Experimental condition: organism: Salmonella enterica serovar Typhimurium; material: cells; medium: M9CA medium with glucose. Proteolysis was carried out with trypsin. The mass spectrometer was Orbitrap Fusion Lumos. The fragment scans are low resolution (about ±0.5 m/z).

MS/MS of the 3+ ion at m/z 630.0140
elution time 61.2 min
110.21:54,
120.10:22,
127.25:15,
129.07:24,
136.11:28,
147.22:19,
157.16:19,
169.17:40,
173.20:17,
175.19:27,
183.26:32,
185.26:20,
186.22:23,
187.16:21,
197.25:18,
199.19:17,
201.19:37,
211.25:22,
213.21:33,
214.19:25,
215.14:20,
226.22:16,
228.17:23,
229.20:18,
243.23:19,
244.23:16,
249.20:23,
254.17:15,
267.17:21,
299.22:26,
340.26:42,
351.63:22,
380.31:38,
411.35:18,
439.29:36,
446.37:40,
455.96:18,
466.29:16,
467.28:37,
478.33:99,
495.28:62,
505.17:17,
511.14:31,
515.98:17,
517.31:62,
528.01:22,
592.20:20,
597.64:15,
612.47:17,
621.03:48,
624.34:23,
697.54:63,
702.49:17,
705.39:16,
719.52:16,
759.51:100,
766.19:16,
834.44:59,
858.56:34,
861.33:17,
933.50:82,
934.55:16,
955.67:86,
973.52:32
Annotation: imm(H) (110.21); y1-18 (157.16); y3^2 (173.20); y1 (175.19); a2 (201.19); b2-18 (211.25); y7^2 (380.31); y4 (446.37); b8^2 (467.28); y9^2 (478.33); b4 (495.28); y14^3 (511.14); b9^2 (515.98); y5 (517.31); y10^2 (528.01); prec-18^3 (624.34); y13^2 (697.54); y6 (702.49); b6 (705.39); y7 (759.51); y14^2 (766.19); b7 (834.44); y8 (858.56); b8 (933.50); b8+i (934.55); y9 (955.67)
Leading candidate: DLEHPIEVPVGK[Carbamidomethyl]ATLGR (0.90)
Elemental formula: C83H138N24O26 | Calculated monoisotopic mass: 1887.0214 Da | Precursor error: -0.7 ppm | Intensity explained: 56% | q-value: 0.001 | Measured neutral mass: 1887.020 Da | Order taken from the database: D1-E3, P5-I6, L15-G16